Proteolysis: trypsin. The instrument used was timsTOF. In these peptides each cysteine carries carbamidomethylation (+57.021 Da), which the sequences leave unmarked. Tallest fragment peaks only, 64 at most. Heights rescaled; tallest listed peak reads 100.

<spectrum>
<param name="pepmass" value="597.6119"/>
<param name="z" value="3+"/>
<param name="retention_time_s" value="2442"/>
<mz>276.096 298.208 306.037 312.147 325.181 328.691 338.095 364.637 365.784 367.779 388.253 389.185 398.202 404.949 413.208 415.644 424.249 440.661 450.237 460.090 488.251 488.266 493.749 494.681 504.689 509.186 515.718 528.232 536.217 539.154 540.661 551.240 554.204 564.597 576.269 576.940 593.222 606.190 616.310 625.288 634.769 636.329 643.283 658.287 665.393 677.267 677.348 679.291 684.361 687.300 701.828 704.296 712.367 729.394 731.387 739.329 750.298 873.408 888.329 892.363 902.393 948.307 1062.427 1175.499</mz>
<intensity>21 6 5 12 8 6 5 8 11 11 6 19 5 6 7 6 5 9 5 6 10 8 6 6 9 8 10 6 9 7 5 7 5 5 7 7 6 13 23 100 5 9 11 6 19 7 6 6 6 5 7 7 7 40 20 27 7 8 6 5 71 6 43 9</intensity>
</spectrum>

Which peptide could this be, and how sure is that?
{"M(ox)QLVQLCYNPDHEK": 0.99}

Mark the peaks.
625.288: y_5
902.393: y_7
1062.427: y_8
729.394: b_6
739.329: y_6
616.310: b_5
276.096: b_2
389.185: b_3
665.393: b_6-CH4SO
643.283: y_10-H2O²⁺
488.251: b_4
1175.499: y_9
701.828: y_11²⁺
712.367: b_6-NH3
413.208: y_3
528.232: y_4
424.249: b_4-CH4SO

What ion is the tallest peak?
The peak at m/z 625.288 is assigned to y_5, which represents the last 5 residues (PDHEK), charge 1+.

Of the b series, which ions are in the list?
b2, b3, b4, b5 and b6.